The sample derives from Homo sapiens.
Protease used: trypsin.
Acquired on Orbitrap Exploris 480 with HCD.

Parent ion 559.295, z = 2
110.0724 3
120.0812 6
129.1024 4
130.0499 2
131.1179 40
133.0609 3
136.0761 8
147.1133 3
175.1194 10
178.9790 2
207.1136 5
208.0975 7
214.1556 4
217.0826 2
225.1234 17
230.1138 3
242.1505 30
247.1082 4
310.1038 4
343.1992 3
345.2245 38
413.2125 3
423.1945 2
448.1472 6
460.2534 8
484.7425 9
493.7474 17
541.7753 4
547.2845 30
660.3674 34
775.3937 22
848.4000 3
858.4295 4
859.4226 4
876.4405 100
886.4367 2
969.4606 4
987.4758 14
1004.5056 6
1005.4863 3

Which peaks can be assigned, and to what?
y1 +R 175.1194, y3 +GL 345.2245, y4 +D 460.2534, y5 +S 547.2845, y6 +L 660.3674, y7 +D 775.3937, y8 +T 876.4405, y9 +Q 1004.5056, b2 +LQ 242.1505, b3 +T 343.1992, y8-18 858.4295, y8-17 859.4226, y9-17 987.4758, y9-18(2+) 493.7474, b2-17 225.1234, a2 214.1556, int TD 217.0826, int QT 230.1138

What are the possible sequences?
LQTDLSDGLR
Assignment confidence: confident

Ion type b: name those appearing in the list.
b2 and b3.

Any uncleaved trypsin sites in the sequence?
No missed cleavages.